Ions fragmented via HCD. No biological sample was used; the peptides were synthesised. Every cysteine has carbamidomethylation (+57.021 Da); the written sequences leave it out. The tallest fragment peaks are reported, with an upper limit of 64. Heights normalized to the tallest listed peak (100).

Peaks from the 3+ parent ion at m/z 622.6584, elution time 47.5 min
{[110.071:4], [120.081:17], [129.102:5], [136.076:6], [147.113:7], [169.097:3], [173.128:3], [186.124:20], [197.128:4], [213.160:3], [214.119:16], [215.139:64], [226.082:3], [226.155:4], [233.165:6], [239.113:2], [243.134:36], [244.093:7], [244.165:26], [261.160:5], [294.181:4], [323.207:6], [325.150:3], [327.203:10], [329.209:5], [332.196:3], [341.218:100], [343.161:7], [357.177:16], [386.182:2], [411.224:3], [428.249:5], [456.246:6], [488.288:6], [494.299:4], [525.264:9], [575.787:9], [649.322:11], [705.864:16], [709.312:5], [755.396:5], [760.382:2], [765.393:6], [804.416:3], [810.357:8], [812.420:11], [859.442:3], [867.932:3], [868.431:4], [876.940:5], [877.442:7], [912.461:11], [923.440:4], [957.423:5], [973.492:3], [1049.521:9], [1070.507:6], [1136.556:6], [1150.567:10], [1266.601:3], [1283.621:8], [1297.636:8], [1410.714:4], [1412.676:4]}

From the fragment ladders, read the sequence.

The precursor, m/z 622.6584 with charge state 3+, has neutral mass 1864.953 Da.

y ladder, starting at 19.018 for water plus a proton, read from the C-terminus:
y1 147.113: +128.095 = K
y2 244.165: +97.052 = P
y3 341.218: +97.053 = P
y4 488.288: +147.070 = F
y6 765.393: +277.105 = a gap that may be N + Y (this step gives no order)
y7 912.461: +147.068 = F
y8 1049.521: +137.060 = H
y9 1150.567: +101.046 = T
y10 1297.636: +147.069 = F
y11 1410.714: +113.078 = L/I
MH+ exceeds the last y ion by 455.25, corresponding to a gap (residues unknown)

b series read N-terminus first; origin at a proton (1.007):
b2 243.134: +242.127 = a gap that may be E + L/I, or K + N (this step gives no order)
b3 357.177: +114.043 = N
b4 456.246: +99.069 = V

These singly charged ions give only part of the sequence: (242.127 Da)NVLFTHF(277.105 Da)FPPK. Mass does not tell L from I, so L stands for either.

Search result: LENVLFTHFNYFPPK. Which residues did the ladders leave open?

LE weighs 242.127, for the gap of 242.127.
NY weighs 277.106, for the gap of 277.105.
Calculated mass 1864.951 Da; observed 1864.953 Da.

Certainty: 99%
Peak identities: 147.113 y1+, 244.165 y2+, 341.218 y3+, 488.288 y4+, 765.393 y6+, 912.461 y7+, 1049.521 y8+, 525.264 y8++, 1150.567 y9+, 575.787 y9++, 1297.636 y10+, 649.322 y10++, 1410.714 y11+, 705.864 y11++, 755.396 y12++, 812.420 y13++, 876.940 y14++, 243.134 b2+, 357.177 b3+, 456.246 b4+, 129.102 y1-H2O+, 226.155 y2-H2O+, 323.207 y3-H2O+, 867.932 y14-H2O++, 868.431 y14-NH3++, 215.139 a2+, 428.249 a4+, 186.124 internal NV-CO, 213.160 internal VL, 214.119 internal NV, 226.082 internal EN-H2O, 233.165 internal LF-CO, 239.113 internal TH, 244.093 internal EN, 261.160 internal LF, 325.150 internal ENV-H2O, 327.203 internal NVL, 343.161 internal ENV, 386.182 internal FTH, 110.071 Imm-H, 120.081 Imm-F, 136.076 Imm-Y, 877.442 y14++ 13C